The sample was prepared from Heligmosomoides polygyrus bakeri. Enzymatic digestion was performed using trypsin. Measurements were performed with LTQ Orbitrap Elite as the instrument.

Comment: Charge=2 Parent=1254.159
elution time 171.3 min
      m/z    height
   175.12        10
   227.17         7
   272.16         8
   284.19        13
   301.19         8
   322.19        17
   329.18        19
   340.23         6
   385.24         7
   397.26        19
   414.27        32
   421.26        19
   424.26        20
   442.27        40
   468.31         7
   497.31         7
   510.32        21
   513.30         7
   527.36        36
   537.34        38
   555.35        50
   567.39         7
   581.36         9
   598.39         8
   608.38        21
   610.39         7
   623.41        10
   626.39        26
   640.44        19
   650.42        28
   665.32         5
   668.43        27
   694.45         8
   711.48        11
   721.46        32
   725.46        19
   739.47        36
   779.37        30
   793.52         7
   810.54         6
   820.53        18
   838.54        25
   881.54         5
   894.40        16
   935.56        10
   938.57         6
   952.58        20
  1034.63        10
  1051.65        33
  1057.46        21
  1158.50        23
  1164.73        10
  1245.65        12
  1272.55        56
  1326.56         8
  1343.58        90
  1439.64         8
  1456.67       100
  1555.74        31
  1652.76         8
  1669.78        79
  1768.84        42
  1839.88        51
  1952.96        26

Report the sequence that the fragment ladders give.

Precursor neutral mass is 2506.303 Da (m/z 1254.159, charge state 2+).

For the y series, read from the C-terminus and start from water plus a proton (19.018):
y1 175.12: +156.10 = R
y2 322.19: +147.07 = F
y3 421.26: +99.07 = V
y5 665.32: +244.06 = a gap, perhaps D + E
y6 779.37: +114.05 = N
y7 894.40: +115.03 = D
y8 1057.46: +163.06 = Y
y9 1158.50: +101.04 = T
y10 1272.55: +114.05 = N
y11 1343.58: +71.03 = A
y12 1456.67: +113.09 = L/I
y13 1555.74: +99.07 = V
y14 1669.78: +114.04 = N
y15 1768.84: +99.06 = V
y16 1839.88: +71.04 = A
y17 1952.96: +113.08 = L/I
From the last y ion to the whole peptide (MH+): 554.35 = a stretch that the mass alone does not identify

The b series goes from the N-terminus, and its starting value is a proton (1.007):
b? 272.16: +271.15 = a stretch that the mass alone does not identify
b? 329.18: +57.02 = G
b? 442.27: +113.09 = L/I
b? 555.35: +113.08 = L/I
b? 668.43: +113.08 = L/I
b? 739.47: +71.04 = A
b? 838.54: +99.07 = V
b? 952.58: +114.04 = N
b? 1051.65: +99.07 = V
b? 1164.73: +113.08 = L/I

From these steps alone: (271.15 Da)GLLLAVNVLANTYDN(244.06 Da)VFR. Any L could be I.

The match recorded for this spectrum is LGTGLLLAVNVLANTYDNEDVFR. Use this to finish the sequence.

- LGT: calculated 271.153, observed 271.15
- ED: calculated 244.070, observed 244.06
The peptide's calculated mass is 2506.307 Da.

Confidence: 0.99
Fragment annotation: [(175.12, "y1"), (322.19, "y2"), (421.26, "y3"), (665.32, "y5"), (779.37, "y6"), (894.40, "y7"), (1057.46, "y8"), (1158.50, "y9"), (1272.55, "y10"), (1343.58, "y11"), (1456.67, "y12"), (1555.74, "y13"), (1669.78, "y14"), (1768.84, "y15"), (1839.88, "y16"), (1952.96, "y17"), (272.16, "b3"), (329.18, "b4"), (442.27, "b5"), (555.35, "b6"), (668.43, "b7"), (739.47, "b8"), (838.54, "b9"), (952.58, "b10"), (1051.65, "b11"), (1164.73, "b12"), (1326.56, "y11-NH3"), (1439.64, "y12-NH3"), (1652.76, "y14-NH3"), (424.26, "b5-H2O"), (537.34, "b6-H2O"), (650.42, "b7-H2O"), (721.46, "b8-H2O"), (820.53, "b9-H2O"), (935.56, "b10-NH3"), (1034.63, "b11-NH3"), (301.19, "a4"), (414.27, "a5"), (527.36, "a6"), (640.44, "a7"), (711.48, "a8"), (810.54, "a9"), (1245.65, "p-NH3++"), (385.24, "internal-TGLL")]